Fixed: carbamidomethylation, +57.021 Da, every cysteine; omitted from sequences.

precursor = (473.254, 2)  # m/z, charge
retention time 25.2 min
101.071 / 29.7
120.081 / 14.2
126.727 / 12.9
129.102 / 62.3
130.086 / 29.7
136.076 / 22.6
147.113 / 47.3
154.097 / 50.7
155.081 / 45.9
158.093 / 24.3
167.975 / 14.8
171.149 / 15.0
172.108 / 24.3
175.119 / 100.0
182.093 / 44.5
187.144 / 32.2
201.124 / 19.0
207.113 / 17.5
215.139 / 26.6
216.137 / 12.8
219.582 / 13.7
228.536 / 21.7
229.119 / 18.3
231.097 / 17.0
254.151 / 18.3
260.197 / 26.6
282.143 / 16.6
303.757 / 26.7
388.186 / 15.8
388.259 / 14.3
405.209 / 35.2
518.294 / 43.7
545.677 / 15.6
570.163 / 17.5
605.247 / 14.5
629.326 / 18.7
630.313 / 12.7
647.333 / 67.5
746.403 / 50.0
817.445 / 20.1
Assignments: 175.12 [y1] | 647.33 [y5] | 746.40 [y6] | 182.09 [b2-H2O] | 518.29 [y4] | 405.21 [y3] | 187.14 [internal-LT-CO] | 101.07 [a1] | 215.14 [internal-LT] | 172.11 [a2] | 158.09 [y1-NH3] | 817.45 [y7] | 201.12 [internal-VE-CO] | 629.33 [y5-H2O] | 229.12 [internal-VE] | 231.10 [internal-TE] | 282.14 [b3-NH3] | 388.19 [y3-NH3] | 630.31 [y5-NH3]
Top candidate: QAVELTER
Certainty: near certain, 99%
PTMs: none | Formula: C39H68N12O15 | Theoretical neutral mass: 944.4927 Da | Stretches of unproven order: T6-E7

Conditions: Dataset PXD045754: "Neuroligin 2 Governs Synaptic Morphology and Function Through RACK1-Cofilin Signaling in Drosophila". Species: Drosophila melanogaster. Conditions of this sample: extract: affinity pull-down. The digest was prepared with trypsin. MS2 spectra: HCD, acquired on Q Exactive.